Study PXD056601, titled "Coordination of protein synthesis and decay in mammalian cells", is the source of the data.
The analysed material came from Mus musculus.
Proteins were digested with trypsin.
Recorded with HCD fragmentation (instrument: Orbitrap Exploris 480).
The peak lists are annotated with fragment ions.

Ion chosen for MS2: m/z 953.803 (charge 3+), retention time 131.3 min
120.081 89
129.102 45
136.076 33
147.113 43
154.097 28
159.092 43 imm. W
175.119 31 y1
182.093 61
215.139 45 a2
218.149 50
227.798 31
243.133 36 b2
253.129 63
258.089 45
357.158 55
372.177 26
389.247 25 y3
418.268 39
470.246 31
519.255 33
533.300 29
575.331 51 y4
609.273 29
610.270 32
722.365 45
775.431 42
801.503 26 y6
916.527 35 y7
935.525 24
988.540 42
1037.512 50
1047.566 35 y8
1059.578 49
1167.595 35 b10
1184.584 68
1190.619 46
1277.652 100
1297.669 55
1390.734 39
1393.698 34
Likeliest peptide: EILDRDPLSQLC(cam)ENEMDLIWTLR [90%]
Formula: C123H199N33O41S2
Theoretical neutral mass: 2858.3943 Da
Bonds covered: 8 of 22
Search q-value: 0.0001
Organism: Mus musculus
Precursor neutral mass: 2858.387 Da
Order not shown by the fragments: E1-I2, L3-Q10, L11-E15, T21-L22